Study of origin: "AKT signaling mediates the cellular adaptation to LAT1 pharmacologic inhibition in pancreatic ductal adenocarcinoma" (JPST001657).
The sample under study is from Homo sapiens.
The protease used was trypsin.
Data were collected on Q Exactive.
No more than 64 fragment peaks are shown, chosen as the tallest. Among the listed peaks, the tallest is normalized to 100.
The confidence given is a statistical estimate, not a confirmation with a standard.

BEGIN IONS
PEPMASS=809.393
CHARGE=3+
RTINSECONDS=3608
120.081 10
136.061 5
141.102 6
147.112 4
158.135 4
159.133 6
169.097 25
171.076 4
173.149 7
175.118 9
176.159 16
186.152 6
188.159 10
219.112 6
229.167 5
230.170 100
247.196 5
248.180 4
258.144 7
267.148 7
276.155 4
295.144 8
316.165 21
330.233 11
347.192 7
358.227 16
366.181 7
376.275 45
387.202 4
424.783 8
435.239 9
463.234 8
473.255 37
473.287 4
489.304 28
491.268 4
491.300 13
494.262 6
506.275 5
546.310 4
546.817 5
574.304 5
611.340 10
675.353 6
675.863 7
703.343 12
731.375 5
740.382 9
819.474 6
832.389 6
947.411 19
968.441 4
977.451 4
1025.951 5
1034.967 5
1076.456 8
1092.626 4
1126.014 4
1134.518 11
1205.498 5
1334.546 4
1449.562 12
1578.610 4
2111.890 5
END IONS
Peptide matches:
1. (tmt)-QDTEEDEEEDEK(tmt)DK(tmt) (0.99)
Modified residues: a TMT 6/10/11-plex tag on the N-terminus, a TMT 6/10/11-plex tag on K12 and a TMT 6/10/11-plex tag on K14
Chemical formula: C91[13C]12H163N20[15N]3O43
Calculated monoisotopic mass: 2425.1589 Da
Explained intensity: 61%
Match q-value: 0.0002
Organism: Homo sapiens
Neutral mass: 2425.157 Da
Order taken from the database: none
Ions assigned: whole tag = 230.170 | a1+ = 330.233 | b1+ = 358.227 | y1+ = 376.275 | y3++ = 424.783 | b2+ = 473.255 | y2-H2O+ = 473.287 | y4++ = 489.304 | y2+ = 491.300 | a3+ = 546.310 | y5++ = 546.817 | b3+ = 574.304 | y6++ = 611.340 | a4+ = 675.353 | y7++ = 675.863 | b4+ = 703.343 | y8-H2O++ = 731.375 | y8++ = 740.382 | b5+ = 832.389 | b6+ = 947.411 | b12++ = 968.441 | y12++ = 977.451 | b13++ = 1025.951 | y13++ = 1034.967 | b7+ = 1076.456 | y5+ = 1092.626 | b8+ = 1205.498 | b9+ = 1334.546 | b10+ = 1449.562 | b11+ = 1578.610